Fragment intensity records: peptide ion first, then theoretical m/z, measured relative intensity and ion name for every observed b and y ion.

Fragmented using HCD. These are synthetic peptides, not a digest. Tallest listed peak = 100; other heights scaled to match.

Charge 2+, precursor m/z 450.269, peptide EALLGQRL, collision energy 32
132.102 3 y1+
201.087 22 b2+
288.203 2 y2+
293.687 3 y5++
314.171 7 b3+
416.262 6 y3+
473.283 100 y4+
586.367 58 y5+
699.451 20 y6+
770.488 3 y7+

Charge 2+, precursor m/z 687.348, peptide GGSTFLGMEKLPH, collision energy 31
115.050 1 b2+
156.077 49 y1+
202.082 5 b3+
253.130 100 y2+
303.130 8 b4+
366.214 14 y3+
450.198 15 b5+
462.752 13 y8++
494.309 11 y4+
536.286 17 y9++
563.282 6 b6+
586.810 11 y10++
609.813 1 b12++
620.304 3 b7+
623.351 13 y5+
630.326 7 y11++
658.837 3 y12++
751.344 2 b8+
754.392 11 y6+
811.413 74 y7+
880.387 2 b9+
924.497 35 y8+
1008.482 5 b10+
1071.566 11 y9+
1121.566 24 b11+
1172.613 2 y10+
1218.619 4 b12+

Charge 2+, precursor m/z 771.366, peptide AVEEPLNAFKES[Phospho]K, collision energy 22
147.113 9 y1+
171.113 23 b2+
300.155 23 b3+
314.111 13 y2+
429.198 52 b4+
443.154 8 y3+
557.271 25 y9++
571.249 8 y4+
621.792 22 y10++
639.335 9 b6+
686.313 43 y11++
718.317 14 y5+
735.847 7 y12++
789.354 14 y6+
824.415 10 b8+
903.397 16 y7+
971.483 9 b9+
1113.534 100 y9+
1228.621 11 b11+
1242.577 7 y10+
1371.619 9 y11+

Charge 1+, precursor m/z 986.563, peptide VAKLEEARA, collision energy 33
246.156 23 y2+
299.208 10 b3+
317.193 100 y3+
412.292 36 b4+
446.236 51 y4+
541.334 21 b5+
575.278 10 y5+
670.377 24 b6+
688.362 7 y6+
741.414 18 b7+
816.457 5 y7+
897.515 56 b8+

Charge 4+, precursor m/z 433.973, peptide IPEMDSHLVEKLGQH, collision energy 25
156.077 14 y1+
211.144 1 b2+
227.624 2 y4++
341.157 4 y3+
383.212 12 y10+++
427.217 1 b11+++
454.241 5 y4+
462.269 5 y8++
465.235 3 y12+++
508.249 2 y13+++
530.799 2 y9++
540.600 100 y14+++
574.315 9 y10++
582.336 2 y5+
631.828 4 y11++
640.321 1 b11++
697.348 10 y12++
711.378 4 y6+
761.870 6 y13++
810.447 4 y7+

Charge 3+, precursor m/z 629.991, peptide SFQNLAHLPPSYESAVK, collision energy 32
147.113 11 y1+
235.108 19 b2+
246.181 6 y2+
317.218 3 y3+
404.250 6 y4+
440.724 7 y8++
489.251 50 y9++
533.293 3 y5+
590.293 2 b5+
696.356 3 y6+
763.404 4 y14++
783.388 10 y7+
798.389 11 b7+
827.433 11 y15++
880.441 34 y8+
911.473 11 b8+
977.494 100 y9+
1090.578 13 y10+
1227.637 3 y11+
1298.674 4 y12+

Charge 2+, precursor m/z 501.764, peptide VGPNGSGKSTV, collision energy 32
118.086 13 y1+
157.097 10 b2+
219.134 13 y2+
375.193 6 y8++
392.701 5 b9++
423.719 100 y9++
425.214 6 b5+
443.225 10 b10++
452.230 29 y10++
491.282 13 y5+
578.314 16 y6+
635.336 40 y7+
749.379 43 y8+
784.395 5 b9+
846.432 12 y9+
885.442 5 b10+
903.453 26 y10+

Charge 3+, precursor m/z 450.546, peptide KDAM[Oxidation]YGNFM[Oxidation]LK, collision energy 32
147.113 25 y1+
231.604 15 b4++
244.129 12 b2+
260.197 30 y2+
277.654 5 y4++
315.166 60 b3+
407.232 30 y3+
462.202 100 b4+
554.301 40 y4+
625.265 18 b5+
668.344 45 y5+
682.286 8 b6+
725.365 27 y6+
796.329 8 b7+
888.428 5 y7+

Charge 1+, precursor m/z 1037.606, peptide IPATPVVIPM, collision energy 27
211.144 2 b2+
247.111 7 y2+
282.181 1 b3+
360.195 2 y3+
383.229 19 b4+
480.282 2 b5+
579.350 19 b6+
655.385 11 y6+
678.419 98 b7+
756.432 2 y7+
791.503 100 b8+
924.522 1 y9+

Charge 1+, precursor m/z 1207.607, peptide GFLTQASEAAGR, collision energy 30
175.119 41 y1+
205.097 6 b2+
232.140 9 y2+
303.178 15 y3+
318.181 18 b3+
374.215 100 y4+
419.229 14 b4+
503.257 13 y5+
547.287 6 b5+
590.289 12 y6+
618.325 18 b6+
661.326 15 y7+
705.357 6 b7+
789.385 13 y8+
834.399 7 b8+
890.433 10 y9+
905.436 16 b9+
976.473 11 b10+
1003.517 8 y10+

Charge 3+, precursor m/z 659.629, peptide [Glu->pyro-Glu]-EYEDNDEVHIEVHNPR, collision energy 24
262.140 4 y4++
272.172 3 y2+
275.103 24 b2+
311.675 4 y5++
376.196 3 y6++
386.215 4 y3+
404.145 12 b3+
432.738 4 y7++
501.267 20 y8++
519.172 5 b4+
523.274 6 y4+
550.802 16 y9++
615.323 17 y10++
622.342 4 y5+
633.215 2 b5+
672.836 40 y11++
729.858 43 y12++
748.242 3 b6+
751.385 6 y6+
787.371 100 y13++
851.893 20 y14++
864.469 4 y7+

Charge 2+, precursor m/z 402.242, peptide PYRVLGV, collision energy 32
118.086 13 y1+
175.108 14 y2+
258.650 7 b4++
261.123 2 b2+
288.192 2 y3+
315.192 5 b5++
343.703 1 b6++
417.224 19 b3+
516.293 15 b4+
543.361 24 y5+
629.377 12 b5+
686.398 21 b6+
706.425 100 y6+

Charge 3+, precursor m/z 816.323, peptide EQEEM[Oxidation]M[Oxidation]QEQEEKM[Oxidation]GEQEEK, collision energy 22
258.108 33 b2+
497.729 11 y8++
562.250 11 y9++
626.772 22 y10++
690.801 44 y11++
755.322 56 y12++
819.352 33 y13++
892.869 56 y14++
966.387 78 y15++
1021.885 22 b16++
1030.908 56 y16++
1086.406 11 b17++
1095.430 100 y17++

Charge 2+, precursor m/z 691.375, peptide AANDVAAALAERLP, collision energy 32
116.071 13 y1+
143.081 11 b2+
229.155 4 y2+
257.124 10 b3+
372.151 47 b4+
385.256 12 y3+
471.220 16 b5+
514.298 12 y4+
542.257 9 b6+
577.302 1 b12++
585.336 34 y5+
613.294 5 b7+
684.331 3 b8+
698.420 32 y6+
769.457 43 y7+
840.494 55 y8+
911.531 100 y9+
1010.599 14 y10+
1125.626 9 y11+
1153.596 6 b12+
1239.669 4 y12+
1266.680 4 b13+